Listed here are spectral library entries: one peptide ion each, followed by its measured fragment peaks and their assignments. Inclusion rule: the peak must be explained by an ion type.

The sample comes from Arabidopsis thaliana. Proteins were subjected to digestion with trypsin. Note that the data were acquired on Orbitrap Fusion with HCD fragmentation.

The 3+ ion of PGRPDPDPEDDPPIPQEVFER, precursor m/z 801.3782
175.119 ... 10 [y1]
195.114 ... 4 [PP internal]
227.103 ... 4 [PE internal]
308.195 ... 8 [PPI internal]
310.139 ... 6 [PDP internal]
311.184 ... 5 [b3]
342.130 ... 5 [DPE internal]
355.162 ... 8 [PQE internal]
368.178 ... 4 [b7++]
416.704 ... 5 [b8++]
451.223 ... 4 [y3]
452.732 ... 28 [y7++]
457.158 ... 15 [DPED internal]
523.264 ... 31 [b5]
550.300 ... 5 [y4]
587.249 ... 11 [b11-H2O++]
596.251 ... 17 [b11++]
606.326 ... 51 [y10++]
644.776 ... 13 [b12++]
679.347 ... 8 [y5]
693.305 ... 11 [b13++]
735.344 ... 52 [b7]
807.405 ... 7 [y6]
832.388 ... 5 [b8]
887.426 ... 5 [y7-NH3]
904.453 ... 100 [y7]
961.429 ... 6 [b9]
1017.550 ... 7 [y8]
1076.472 ... 10 [b10]
1114.589 ... 34 [y9]
1173.495 ... 9 [b11-H2O]
1174.480 ... 6 [b11-NH3]
1191.491 ... 45 [b11]
1211.644 ... 21 [y10]
1288.540 ... 5 [b12]
Estimated probability: 99%

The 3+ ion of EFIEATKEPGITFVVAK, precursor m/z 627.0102
120.080 ... 34 [imm(F)]
129.102 ... 44 [y1-H2O]
130.086 ... 6 [y1-NH3]
147.112 ... 14 [y1]
155.081 ... 7 [PG internal]
200.139 ... 4 [y2-H2O]
201.123 ... 10 [y2-NH3]
212.139 ... 5 [TK-H2O internal]
215.138 ... 13 [IT internal]
218.150 ... 27 [y2]
219.150 ... 4 [y2 13C]
230.149 ... 23 [TK internal]
240.135 ... 9 [KE-H2O internal]
243.135 ... 22 [IE internal]
249.123 ... 100 [a2]
258.145 ... 4 [KE internal]
259.108 ... 15 [b2-H2O]
268.166 ... 7 [PGI internal]
277.118 ... 43 [b2]
299.209 ... 9 [y3-H2O]
301.187 ... 6 [ATK internal]
302.136 ... 4 [EAT internal]
314.172 ... 6 [IEA internal]
317.219 ... 25 [y3]
341.182 ... 4 [TKE-H2O internal]
348.192 ... 8 [TFV internal]
359.193 ... 11 [TKE internal]
372.193 ... 13 [b3-H2O]
390.200 ... 5 [b3]
412.220 ... 15 [KEPG internal]
416.287 ... 16 [y4]
430.229 ... 19 [EATK internal]
447.260 ... 4 [TFVV internal]
466.283 ... 11 [y9++]
501.236 ... 9 [b4-H2O]
516.285 ... 5 [PGITF internal]
563.356 ... 15 [y5]
572.269 ... 4 [b5-H2O]
594.853 ... 6 [y11++]
615.351 ... 13 [PGITFV internal]
645.380 ... 8 [y12++]
664.404 ... 40 [y6]
680.897 ... 7 [y13++]
681.399 ... 11 [y13++ 13C]
736.413 ... 13 [y14-H2O++]
736.914 ... 16 [y14-NH3++]
745.415 ... 19 [y14++]
745.920 ... 24 [y14++ 13C]
801.963 ... 10 [y15++]
802.460 ... 17 [y15++ 13C]
834.510 ... 16 [y8]
930.467 ... 13 [b8-H2O]
931.563 ... 91 [y9]
1042.595 ... 6 [y10-H2O]
1060.610 ... 24 [y10]
1084.530 ... 8 [b10-H2O]
Estimated probability: 99%

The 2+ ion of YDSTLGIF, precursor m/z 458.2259
86.096 ... 50 [imm(L/I)]
120.080 ... 100 [imm(F)]
136.076 ... 16 [imm(Y)]
143.118 ... 10 [LG-CO internal]
166.086 ... 85 [y1]
171.077 ... 2 [ST-H2O internal]
171.113 ... 4 [LG internal]
187.144 ... 2 [TL-CO internal]
189.087 ... 1 [ST internal]
197.129 ... 1 [TL-H2O internal]
203.067 ... 1 [DS internal]
215.139 ... 3 [TL internal]
251.103 ... 2 [a2]
254.150 ... 1 [TLG-H2O internal]
272.161 ... 4 [TLG internal]
279.099 ... 8 [b2]
279.172 ... 2 [y2]
286.104 ... 5 [DST-H2O internal]
304.114 ... 2 [DST internal]
348.118 ... 2 [b3-H2O]
359.193 ... 3 [STLG internal]
366.131 ... 2 [b3]
439.181 ... 1 [a4]
467.182 ... 1 [b4]
619.270 ... 3 [b6-H2O]
637.286 ... 2 [b6]
Estimated probability: 90%

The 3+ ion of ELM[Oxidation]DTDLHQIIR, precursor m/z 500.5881
110.071 ... 68 [imm(H)]
175.118 ... 42 [y1]
215.139 ... 72 [a2]
333.706 ... 69 [y5++]
390.250 ... 72 [y6++]
401.286 ... 49 [y3]
498.283 ... 59 [y8++]
529.350 ... 100 [y4]
555.794 ... 49 [y9++]
597.315 ... 39 [y10-CH4SO++]
629.315 ... 52 [y10++]
666.402 ... 51 [y5]
Estimated probability: 99%

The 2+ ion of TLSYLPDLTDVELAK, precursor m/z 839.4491
129.102 ... 11 [y1-H2O]
130.086 ... 3 [y1-NH3]
136.075 ... 18 [imm(Y)]
147.113 ... 7 [y1]
187.143 ... 69 [a2]
201.122 ... 5 [y2-NH3]
213.087 ... 9 [PD internal]
215.138 ... 56 [b2]
218.149 ... 8 [y2]
223.107 ... 24 [SY-CO internal]
249.159 ... 8 [YL-CO internal]
251.102 ... 33 [SY internal]
277.152 ... 4 [YL internal]
284.160 ... 46 [b3-H2O]
302.171 ... 32 [b3]
326.170 ... 9 [LPD internal]
331.235 ... 6 [y3]
346.178 ... 7 [LSY-H2O internal]
364.187 ... 12 [LSY internal]
427.220 ... 4 [PDLT internal]
437.239 ... 6 [a4]
447.223 ... 44 [b4-H2O]
460.278 ... 16 [y4]
465.234 ... 16 [b4]
542.245 ... 13 [PDLTD internal]
550.797 ... 11 [y10++]
551.301 ... 14 [y10++ 13C]
559.344 ... 9 [y5]
641.317 ... 9 [PDLTDV internal]
674.365 ... 7 [y6]
675.372 ... 11 [b6]
775.425 ... 7 [y7]
888.498 ... 13 [y8]
889.505 ... 13 [y8 13C]
1003.512 ... 7 [y9]
1004.518 ... 10 [b9]
1083.576 ... 5 [y10-NH3]
1100.579 ... 100 [y10]
1213.664 ... 10 [y11]
1463.734 ... 5 [y13]
Estimated probability: 99%